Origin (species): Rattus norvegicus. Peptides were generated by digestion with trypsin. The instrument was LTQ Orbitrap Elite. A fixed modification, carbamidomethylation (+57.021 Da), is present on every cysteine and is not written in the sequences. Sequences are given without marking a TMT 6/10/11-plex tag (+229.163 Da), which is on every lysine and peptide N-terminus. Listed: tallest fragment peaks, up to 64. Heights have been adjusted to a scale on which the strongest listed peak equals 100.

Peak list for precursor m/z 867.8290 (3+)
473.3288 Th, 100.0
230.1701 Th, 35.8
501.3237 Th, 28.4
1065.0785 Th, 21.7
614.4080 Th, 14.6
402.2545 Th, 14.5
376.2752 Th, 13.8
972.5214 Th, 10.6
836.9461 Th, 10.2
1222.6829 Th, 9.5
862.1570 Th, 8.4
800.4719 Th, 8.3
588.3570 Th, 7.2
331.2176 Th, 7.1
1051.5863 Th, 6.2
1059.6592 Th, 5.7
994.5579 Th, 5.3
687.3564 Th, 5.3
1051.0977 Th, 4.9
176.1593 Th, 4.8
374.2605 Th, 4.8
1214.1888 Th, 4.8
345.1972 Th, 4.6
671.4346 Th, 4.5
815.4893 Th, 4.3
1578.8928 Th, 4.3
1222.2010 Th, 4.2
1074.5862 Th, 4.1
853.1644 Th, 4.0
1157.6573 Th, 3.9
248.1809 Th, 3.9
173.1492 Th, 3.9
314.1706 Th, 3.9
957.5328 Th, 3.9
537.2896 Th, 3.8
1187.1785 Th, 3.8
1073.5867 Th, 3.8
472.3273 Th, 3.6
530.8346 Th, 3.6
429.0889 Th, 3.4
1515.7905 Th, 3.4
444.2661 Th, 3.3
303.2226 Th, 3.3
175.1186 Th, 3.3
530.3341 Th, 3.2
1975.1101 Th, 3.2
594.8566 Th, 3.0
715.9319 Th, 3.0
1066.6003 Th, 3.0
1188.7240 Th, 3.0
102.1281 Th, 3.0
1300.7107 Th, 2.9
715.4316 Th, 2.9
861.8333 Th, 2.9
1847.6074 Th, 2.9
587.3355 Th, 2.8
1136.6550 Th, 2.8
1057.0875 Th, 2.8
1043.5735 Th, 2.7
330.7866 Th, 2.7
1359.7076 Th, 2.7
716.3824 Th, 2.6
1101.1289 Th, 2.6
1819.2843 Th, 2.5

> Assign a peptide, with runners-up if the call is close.
TAVLGEGDTVQLENKDPK (0.99)

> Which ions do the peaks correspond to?
473.3288 -> y2 | 230.1701 -> intact tag | 501.3237 -> b3 | 1065.0785 -> b16^2 | 614.4080 -> b4 | 402.2545 -> b2 | 376.2752 -> y1 | 972.5214 -> b8 | 862.1570 -> precursor-NH3^3 | 800.4719 -> b6 | 588.3570 -> y3 | 331.2176 -> b1 | 1059.6592 -> y5 | 994.5579 -> y14^2 | 1051.0977 -> y15^2 | 374.2605 -> a2 | 671.4346 -> b5 | 815.4893 -> y10^2 | 1074.5862 -> b9 13C | 957.5328 -> y13-NH3^2 | 1073.5867 -> b9 | 530.8346 -> y5^2 13C | 303.2226 -> a1 | 530.3341 -> y5^2 | 594.8566 -> y6^2 | 715.9319 -> y8^2 13C | 1300.7107 -> b11 | 715.4316 -> y8^2 | 861.8333 -> precursor-H2O^3 | 587.3355 -> int NKD | 716.3824 -> int ENKD

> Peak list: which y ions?
y1, y2, y3, y5, y6, y8, y10, y14 and y15.